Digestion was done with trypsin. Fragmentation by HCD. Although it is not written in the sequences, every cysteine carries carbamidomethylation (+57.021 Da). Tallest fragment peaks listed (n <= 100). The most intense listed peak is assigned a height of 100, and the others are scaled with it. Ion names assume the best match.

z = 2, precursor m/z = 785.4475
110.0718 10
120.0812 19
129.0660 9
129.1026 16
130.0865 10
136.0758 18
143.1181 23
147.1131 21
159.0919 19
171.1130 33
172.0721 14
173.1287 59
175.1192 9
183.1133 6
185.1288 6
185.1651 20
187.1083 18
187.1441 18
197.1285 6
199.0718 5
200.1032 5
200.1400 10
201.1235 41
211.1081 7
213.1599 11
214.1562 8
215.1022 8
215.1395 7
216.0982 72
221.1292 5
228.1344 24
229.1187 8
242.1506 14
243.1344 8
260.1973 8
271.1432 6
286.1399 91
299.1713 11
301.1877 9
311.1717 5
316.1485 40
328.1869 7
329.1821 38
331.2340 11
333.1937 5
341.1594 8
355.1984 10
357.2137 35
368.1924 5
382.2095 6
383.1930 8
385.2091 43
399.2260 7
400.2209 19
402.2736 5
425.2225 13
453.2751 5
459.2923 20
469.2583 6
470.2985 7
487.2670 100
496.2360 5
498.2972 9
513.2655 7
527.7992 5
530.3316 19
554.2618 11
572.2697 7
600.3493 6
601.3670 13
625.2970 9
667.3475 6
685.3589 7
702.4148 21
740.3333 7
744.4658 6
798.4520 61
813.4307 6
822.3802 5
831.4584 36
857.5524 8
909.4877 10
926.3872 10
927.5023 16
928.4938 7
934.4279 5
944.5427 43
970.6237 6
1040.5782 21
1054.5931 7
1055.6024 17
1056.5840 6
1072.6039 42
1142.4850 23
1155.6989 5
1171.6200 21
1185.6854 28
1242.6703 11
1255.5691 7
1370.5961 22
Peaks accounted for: 147.1131 is y1 | 260.1973 is y2 | 331.2340 is y3 | 402.2736 is y4 | 459.2923 is y5 | 530.3316 is y6 | 601.3670 is y7 | 702.4148 is y8 | 831.4584 is y9 | 944.5427 is y10 | 1072.6039 is y11 | 1185.6854 is y12 | 171.1130 is b2 | 286.1399 is b3 | 385.2091 is b4 | 498.2972 is b5 | 129.1026 is y1-H2O | 130.0865 is y1-NH3 | 1054.5931 is y11-H2O | 527.7992 is y11-H2O(2+) | 143.1181 is a2 | 357.2137 is a4 | 470.2985 is a5 | 200.1032 is AAG internal | 328.1869 is LDV internal
Top candidate: GLDVIQLETAAGAAIK (confident, 99%)
Chemical formula: C69H120N18O23 | Monoisotopic mass: 1568.8774 Da | Matched intensity: 34% | Backbone bonds with an ion: 14 of 15 | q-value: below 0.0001 | Residues the ladder does not order: G1-L2
Further peaks fit a co-eluting peptide: TNLAMLEPTLPGWK [z=2] - 216.0982 is b2 | 329.1821 is b3 | 333.1937 is y2 | 400.2209 is b4 | 487.2670 is y4 | 600.3493 is y5 | 798.4520 is y7 | 1040.5782 is y9 | 1171.6200 is y10